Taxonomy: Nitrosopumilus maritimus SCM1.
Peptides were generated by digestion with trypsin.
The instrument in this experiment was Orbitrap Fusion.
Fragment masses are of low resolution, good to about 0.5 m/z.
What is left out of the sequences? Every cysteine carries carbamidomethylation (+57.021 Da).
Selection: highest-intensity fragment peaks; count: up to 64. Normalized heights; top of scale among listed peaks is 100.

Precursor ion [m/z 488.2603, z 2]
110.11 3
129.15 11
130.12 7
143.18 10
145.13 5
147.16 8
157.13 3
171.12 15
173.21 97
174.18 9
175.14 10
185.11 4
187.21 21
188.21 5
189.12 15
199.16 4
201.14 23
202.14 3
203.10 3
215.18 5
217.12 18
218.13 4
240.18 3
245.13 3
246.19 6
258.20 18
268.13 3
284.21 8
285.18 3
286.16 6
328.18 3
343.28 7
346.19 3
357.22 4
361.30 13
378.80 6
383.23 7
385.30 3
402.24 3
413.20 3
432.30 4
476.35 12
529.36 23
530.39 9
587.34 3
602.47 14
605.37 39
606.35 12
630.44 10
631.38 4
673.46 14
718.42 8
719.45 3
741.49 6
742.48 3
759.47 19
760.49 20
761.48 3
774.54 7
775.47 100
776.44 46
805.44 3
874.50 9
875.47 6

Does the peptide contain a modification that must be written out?
No reportable modification.

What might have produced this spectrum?
* SLGIEDSVR (secure, 99%)

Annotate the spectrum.
m/z 157.13: y1-H2O
m/z 173.21: a2
m/z 175.14: y1
m/z 201.14: b2
m/z 240.18: b3-H2O
m/z 258.20: b3
m/z 361.30: y3
m/z 476.35: y4
m/z 605.37: y5
m/z 606.35: y5 13C
m/z 718.42: y6
m/z 719.45: y6 13C
m/z 775.47: y7
m/z 776.44: y7 13C

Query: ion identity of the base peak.
Identity of m/z 775.47: y7 - the last 7 residues (GIEDSVR), charge 1+.

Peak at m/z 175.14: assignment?
mz=175.14; ion=y1; description=the last residue (R), charge 1+

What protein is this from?
Polyprenyl synthetase (Nmar_0312, A9A424), residues 281 to 289.